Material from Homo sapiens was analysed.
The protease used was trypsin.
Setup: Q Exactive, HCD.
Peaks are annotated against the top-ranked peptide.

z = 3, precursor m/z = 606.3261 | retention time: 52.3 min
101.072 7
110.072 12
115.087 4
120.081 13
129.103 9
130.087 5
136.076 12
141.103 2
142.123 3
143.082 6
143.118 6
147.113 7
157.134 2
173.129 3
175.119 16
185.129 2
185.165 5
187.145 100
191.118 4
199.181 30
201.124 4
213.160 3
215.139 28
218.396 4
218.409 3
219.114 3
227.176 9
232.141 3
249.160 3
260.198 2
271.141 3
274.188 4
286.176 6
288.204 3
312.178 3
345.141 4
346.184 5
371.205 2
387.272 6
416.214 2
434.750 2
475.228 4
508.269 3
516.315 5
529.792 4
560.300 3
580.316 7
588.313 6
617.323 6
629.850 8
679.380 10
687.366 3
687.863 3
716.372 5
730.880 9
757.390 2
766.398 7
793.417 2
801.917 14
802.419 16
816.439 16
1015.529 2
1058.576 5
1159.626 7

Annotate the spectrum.
175.119 is y1; 274.188 is y2; 387.272 is y3; 516.315 is y4; 679.380 is y5; 816.439 is y6; 1058.576 is y7; 529.792 is y7++; 1159.626 is y8; 580.316 is y8++; 629.850 is y9++; 687.366 is y10++; 730.880 is y11++; 766.398 is y12++; 801.917 is y13++; 215.139 is b2; 286.176 is b3; 757.390 is y12-H2O++; 187.145 is a2; 115.087 is int. AA-CO; 143.082 is int. AA; 157.134 is int. LA-CO; 173.129 is int. VT-CO; 185.129 is int. LA; 185.165 is int. LV-CO; 201.124 is int. VT; 213.160 is int. LV; 345.141 is int. AASD; 110.072 is immonium H; 136.076 is immonium Y; 687.863 is y10++ M+1; 802.419 is y13++ M+1

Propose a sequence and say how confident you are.
  TLAASDVTK(+114.04)HYELVR (prob. 0.99)

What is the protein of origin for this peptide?
Serine/threonine-protein kinase SBK1 (SBK1, Q52WX2), residues 43 to 57.

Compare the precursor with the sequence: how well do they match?
We calculate m/z 606.3232, so the error is +4.7 ppm.

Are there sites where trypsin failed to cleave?
The peptide contains none.